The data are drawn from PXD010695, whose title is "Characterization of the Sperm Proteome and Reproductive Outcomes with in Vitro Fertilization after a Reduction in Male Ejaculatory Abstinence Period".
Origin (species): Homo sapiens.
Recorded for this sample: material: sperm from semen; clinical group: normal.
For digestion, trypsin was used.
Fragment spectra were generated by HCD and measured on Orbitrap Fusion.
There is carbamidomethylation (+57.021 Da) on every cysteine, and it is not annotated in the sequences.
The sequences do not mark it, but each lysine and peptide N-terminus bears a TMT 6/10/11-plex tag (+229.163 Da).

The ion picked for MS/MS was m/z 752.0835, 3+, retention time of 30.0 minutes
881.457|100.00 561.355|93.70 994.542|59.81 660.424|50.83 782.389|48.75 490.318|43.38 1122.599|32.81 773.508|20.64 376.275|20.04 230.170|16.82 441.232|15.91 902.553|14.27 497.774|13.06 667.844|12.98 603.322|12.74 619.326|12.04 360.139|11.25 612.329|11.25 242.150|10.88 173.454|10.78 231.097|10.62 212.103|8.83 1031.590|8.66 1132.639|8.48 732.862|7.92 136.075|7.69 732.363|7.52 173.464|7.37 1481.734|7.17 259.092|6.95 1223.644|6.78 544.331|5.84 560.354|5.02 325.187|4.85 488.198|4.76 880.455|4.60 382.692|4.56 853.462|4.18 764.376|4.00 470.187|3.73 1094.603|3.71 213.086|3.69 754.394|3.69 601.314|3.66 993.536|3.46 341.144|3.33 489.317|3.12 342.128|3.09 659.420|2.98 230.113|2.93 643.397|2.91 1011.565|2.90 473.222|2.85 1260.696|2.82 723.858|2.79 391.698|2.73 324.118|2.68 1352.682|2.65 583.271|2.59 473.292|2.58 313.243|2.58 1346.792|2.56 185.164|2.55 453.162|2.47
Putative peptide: SQSSYVLQTEELVANK, very high
Modified residues: only the fixed ones
Precursor error: +1.3 ppm
Intensity explained: 80%
Bond coverage: 12 of 15
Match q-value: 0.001
Protein's organism: Homo sapiens
Observed mass: 2253.229 Da
Annotated peaks:
y1: 376.275
y2: 490.318
y3: 561.355
y4: 660.424
y5: 773.508
y6: 902.553
y7: 1031.590
y8: 1132.639
y9: 1260.696
b4: 619.326
b5: 782.389
b6: 881.457
b7: 994.542
b8: 1122.599
b9: 1223.644
b10: 1352.682
b11: 1481.734
y2-NH3: 473.292
y3-NH3: 544.331
y4-NH3: 643.397
y13-NH3++: 853.462
b4-H2O: 601.314
b5-H2O: 764.376
a5: 754.394
a8: 1094.603
internal QT-H2O: 212.103
internal TE-H2O: 213.086
internal QT: 230.113
internal TE: 231.097
internal LQ: 242.150
internal EE: 259.092
internal TEE-H2O: 342.128
internal TEE: 360.139
internal TEEL: 473.222
internal QTEE: 488.198
imm Y: 136.075
tag ion: 230.170